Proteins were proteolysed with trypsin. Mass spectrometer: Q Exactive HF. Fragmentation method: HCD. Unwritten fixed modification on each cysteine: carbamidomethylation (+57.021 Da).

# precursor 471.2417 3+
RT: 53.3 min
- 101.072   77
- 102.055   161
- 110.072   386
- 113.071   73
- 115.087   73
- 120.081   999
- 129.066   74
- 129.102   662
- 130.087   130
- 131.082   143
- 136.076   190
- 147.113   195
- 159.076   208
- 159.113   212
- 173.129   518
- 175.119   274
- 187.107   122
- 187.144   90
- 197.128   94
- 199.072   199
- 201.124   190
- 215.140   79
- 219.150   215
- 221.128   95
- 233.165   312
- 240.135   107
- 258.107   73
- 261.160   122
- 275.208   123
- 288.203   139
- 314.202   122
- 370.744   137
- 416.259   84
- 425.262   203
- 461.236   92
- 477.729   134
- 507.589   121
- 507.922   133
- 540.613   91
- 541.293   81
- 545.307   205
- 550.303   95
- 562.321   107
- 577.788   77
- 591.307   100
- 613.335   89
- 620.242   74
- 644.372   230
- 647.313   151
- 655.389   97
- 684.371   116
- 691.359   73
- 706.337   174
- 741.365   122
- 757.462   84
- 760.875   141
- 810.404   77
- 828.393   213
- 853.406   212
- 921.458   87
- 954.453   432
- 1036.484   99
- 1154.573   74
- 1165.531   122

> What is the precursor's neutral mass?
1410.703 Da; that is (m/z − 1.00728) times 3.

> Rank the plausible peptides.
ASVSITFDNSDKK - 99%

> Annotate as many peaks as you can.
m/z 147.113: y1
m/z 275.208: y2
m/z 591.307: y5
m/z 706.337: y6
m/z 853.406: y7
m/z 954.453: y8
m/z 477.729: y8²⁺
m/z 1154.573: y10
m/z 577.788: y10²⁺
m/z 159.076: b2
m/z 129.102: y1-H2O
m/z 130.087: y1-NH3
m/z 187.107: y3-NH3²⁺
m/z 240.135: b3-H2O
m/z 541.293: b6-H2O
m/z 131.082: a2
m/z 120.081: imm(F)